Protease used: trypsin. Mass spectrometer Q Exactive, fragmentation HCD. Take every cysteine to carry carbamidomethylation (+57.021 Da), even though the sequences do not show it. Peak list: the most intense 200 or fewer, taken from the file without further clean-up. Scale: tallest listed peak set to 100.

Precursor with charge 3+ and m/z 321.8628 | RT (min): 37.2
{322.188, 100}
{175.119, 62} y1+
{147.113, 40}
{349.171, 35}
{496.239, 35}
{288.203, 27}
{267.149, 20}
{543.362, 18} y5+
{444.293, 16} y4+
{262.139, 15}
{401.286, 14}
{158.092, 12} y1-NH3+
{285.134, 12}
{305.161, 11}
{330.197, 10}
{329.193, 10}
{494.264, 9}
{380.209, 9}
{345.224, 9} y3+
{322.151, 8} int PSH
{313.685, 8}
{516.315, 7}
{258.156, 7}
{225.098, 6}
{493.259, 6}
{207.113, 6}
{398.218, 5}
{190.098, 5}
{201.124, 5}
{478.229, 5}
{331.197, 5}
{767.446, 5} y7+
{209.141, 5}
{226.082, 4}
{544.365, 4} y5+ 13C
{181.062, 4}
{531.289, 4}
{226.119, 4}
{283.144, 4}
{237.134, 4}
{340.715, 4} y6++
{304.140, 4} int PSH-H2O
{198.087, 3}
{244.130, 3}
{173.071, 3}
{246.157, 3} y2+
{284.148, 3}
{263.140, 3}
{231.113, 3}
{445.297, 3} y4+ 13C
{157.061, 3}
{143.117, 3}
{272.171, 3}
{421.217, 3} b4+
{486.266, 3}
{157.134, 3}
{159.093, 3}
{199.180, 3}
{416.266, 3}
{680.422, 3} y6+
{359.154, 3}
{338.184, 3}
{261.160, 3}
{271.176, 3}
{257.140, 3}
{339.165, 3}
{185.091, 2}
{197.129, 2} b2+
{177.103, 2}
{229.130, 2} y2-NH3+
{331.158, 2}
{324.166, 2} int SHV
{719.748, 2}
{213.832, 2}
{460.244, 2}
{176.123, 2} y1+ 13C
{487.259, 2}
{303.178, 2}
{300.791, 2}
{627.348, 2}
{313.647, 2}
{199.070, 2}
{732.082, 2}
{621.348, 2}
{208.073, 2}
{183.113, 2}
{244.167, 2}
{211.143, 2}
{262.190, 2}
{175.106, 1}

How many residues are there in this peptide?
Its length is 9 residues.

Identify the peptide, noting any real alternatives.
VPSHVVVAR
Match confidence: 99%